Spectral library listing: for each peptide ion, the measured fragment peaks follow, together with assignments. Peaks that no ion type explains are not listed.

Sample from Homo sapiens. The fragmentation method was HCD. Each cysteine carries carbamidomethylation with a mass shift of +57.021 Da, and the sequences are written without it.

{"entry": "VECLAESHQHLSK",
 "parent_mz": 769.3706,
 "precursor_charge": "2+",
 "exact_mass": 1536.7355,
 "peaks": [[102.055,9.3,"immonium E"],[110.071,30.3,"immonium H"],[129.102,94.2,"y1-H2O"],[130.086,10.1,"y1-NH3"],[133.043,92.8,"immonium C(cam)"],[147.112,39.4,"y1"],[201.123,59.9,"a2"],[216.135,9.3,"y2-H2O"],[229.117,100.0,"b2"],[234.144,62.1,"y2"],[246.126,43.2,"CL-CO internal"],[266.123,9.7,"HQ internal"],[274.121,24.9,"CL internal"],[290.080,19.8,"EC internal"],[345.159,9.3,"CLA internal"],[347.228,33.4,"y3"],[361.154,10.8,"a3"],[389.149,90.3,"b3"],[474.197,14.9,"ECLA internal"],[484.288,38.5,"y4"],[573.267,8.8,"b5"],[596.262,10.4,"b10²⁺"],[612.341,29.4,"y5"],[655.318,58.5,"y11²⁺"],[696.320,9.8,"b12²⁺"],[710.831,10.6,"y12-H2O²⁺"],[749.397,24.1,"y6"],[760.868,18.9,"precursor-NH3²⁺"],[836.435,48.8,"y7"],[965.485,78.7,"y8"],[1036.514,88.6,"y9"],[1054.449,9.0,"b9"],[1149.589,21.4,"y10"],[1309.612,27.6,"y11"]]}
Estimated confidence: 0.99

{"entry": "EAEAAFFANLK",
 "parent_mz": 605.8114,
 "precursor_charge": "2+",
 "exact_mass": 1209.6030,
 "peaks": [[120.081,37.3,"immonium F"],[129.103,13.8,"y1-H2O"],[130.087,6.4,"y1-NH3"],[147.113,13.2,"y1"],[173.093,41.9,"a2"],[183.077,48.3,"b2-H2O"],[186.088,5.1,"AN internal"],[201.088,65.9,"b2"],[219.114,7.7,"AF internal"],[260.198,10.8,"y2"],[267.149,6.0,"FF-CO internal"],[272.125,13.6,"AEA internal"],[295.145,5.2,"FF internal"],[312.120,68.6,"b3-H2O"],[330.131,14.3,"b3"],[333.156,15.1,"FAN internal"],[357.215,12.0,"y3-NH3"],[366.184,7.6,"AFF internal"],[370.211,5.4,"y6²⁺"],[374.241,24.6,"y3"],[383.157,61.2,"b4-H2O"],[401.171,6.0,"b4"],[428.252,6.5,"y4-NH3"],[445.279,42.0,"y4"],[454.194,23.0,"b5-H2O"],[575.318,4.8,"y5-NH3"],[592.348,75.0,"y5"],[739.417,100.0,"y6"],[810.453,74.0,"y7"],[881.491,50.7,"y8"],[992.530,4.6,"y9-H2O"],[1010.534,24.6,"y9"]]}
Estimated confidence: 0.99

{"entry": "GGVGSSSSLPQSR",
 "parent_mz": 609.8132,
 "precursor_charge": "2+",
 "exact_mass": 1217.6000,
 "peaks": [[186.125,3.0,"a3"],[214.120,5.9,"b3"],[262.155,4.0,"y2"],[271.141,6.4,"b4"],[340.165,5.7,"b5-H2O"],[358.178,3.1,"b5"],[427.197,3.1,"b6-H2O"],[487.265,100.0,"y4"],[514.226,3.4,"b7-H2O"],[543.790,3.1,"y11-H2O²⁺"],[600.349,24.5,"y5"],[687.383,31.5,"y6"],[774.415,47.0,"y7"],[861.455,48.6,"y8"],[948.474,27.4,"y9"],[1005.505,68.9,"y10"]]}
Estimated confidence: 0.99

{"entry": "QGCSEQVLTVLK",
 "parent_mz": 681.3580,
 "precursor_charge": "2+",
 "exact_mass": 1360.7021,
 "peaks": [[101.072,4.0,"a1"],[102.056,5.8,"immonium E"],[129.102,23.8,"y1-H2O"],[130.086,19.0,"y1-NH3"],[133.043,36.0,"immonium C(cam)"],[147.113,54.0,"y1"],[169.060,5.1,"b2-NH3"],[183.113,3.8,"TV-H2O internal"],[186.088,19.3,"b2"],[199.072,21.7,"SE-H2O internal"],[201.123,6.0,"TV internal"],[217.082,15.8,"SE internal"],[260.196,57.4,"y2"],[296.197,5.9,"VLT-H2O internal"],[314.206,4.0,"VLT internal"],[329.091,100.0,"b3-NH3"],[345.141,12.6,"SEQ internal"],[359.264,26.1,"y3"],[416.123,12.4,"b4-NH3"],[460.313,64.3,"y4"],[545.165,19.9,"b5-NH3"],[573.397,61.3,"y5"],[580.296,3.8,"y10-NH3²⁺"],[672.462,43.8,"y6"],[673.221,19.0,"b6-NH3"],[772.292,44.4,"b7-NH3"],[783.494,15.6,"y7-NH3"],[800.522,55.6,"y7"],[929.562,26.9,"y8"],[1016.606,21.9,"y9"]]}
Estimated confidence: 0.99